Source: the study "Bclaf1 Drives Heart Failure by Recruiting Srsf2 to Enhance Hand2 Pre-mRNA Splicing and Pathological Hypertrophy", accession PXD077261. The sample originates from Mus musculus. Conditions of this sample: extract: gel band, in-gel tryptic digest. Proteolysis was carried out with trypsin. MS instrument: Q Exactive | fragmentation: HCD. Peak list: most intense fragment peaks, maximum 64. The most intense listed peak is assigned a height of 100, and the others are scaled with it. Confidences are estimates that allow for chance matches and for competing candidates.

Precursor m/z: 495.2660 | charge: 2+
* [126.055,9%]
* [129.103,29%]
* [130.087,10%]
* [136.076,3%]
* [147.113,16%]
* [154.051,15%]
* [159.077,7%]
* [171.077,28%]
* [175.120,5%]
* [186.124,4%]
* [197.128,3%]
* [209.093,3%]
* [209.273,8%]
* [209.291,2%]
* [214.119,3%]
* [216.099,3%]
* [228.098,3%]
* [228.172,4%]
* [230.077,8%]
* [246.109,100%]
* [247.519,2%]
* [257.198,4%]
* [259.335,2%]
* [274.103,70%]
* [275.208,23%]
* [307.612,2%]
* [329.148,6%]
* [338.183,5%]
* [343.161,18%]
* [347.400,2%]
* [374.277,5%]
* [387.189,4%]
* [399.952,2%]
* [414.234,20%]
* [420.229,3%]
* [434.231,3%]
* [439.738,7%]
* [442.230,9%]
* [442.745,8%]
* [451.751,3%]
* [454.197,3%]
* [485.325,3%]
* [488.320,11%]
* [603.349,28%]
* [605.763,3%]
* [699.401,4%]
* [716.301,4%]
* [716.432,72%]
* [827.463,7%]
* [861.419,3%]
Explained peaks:
- 129.10: y1-H2O+
- 130.09: y1-NH3+
- 147.11: y1+
- 186.12: int(NV-CO)
- 214.12: int(NV)
- 228.17: int(VK)
- 230.08: int(DN)
- 246.11: a2+
- 257.20: y2-H2O+
- 274.10: b2+
- 275.21: y2+
- 329.15: int(DNV)
- 343.16: int(IDN)
- 374.28: y3+
- 387.19: b3+
- 442.23: int(IDNV)
- 442.75: y7-H2O++
- 451.75: y7++
- 488.32: y4+
- 603.35: y5+
- 699.40: y6-NH3+
- 716.43: y6+
Ranking:
1. SE[Carbamidomethyl]IDNVKK | 60%
2. [Carbamidomethyl]-SEIDNVKK | 30%
The site of the modification is ambiguous.
Neutral mass: 988.517 Da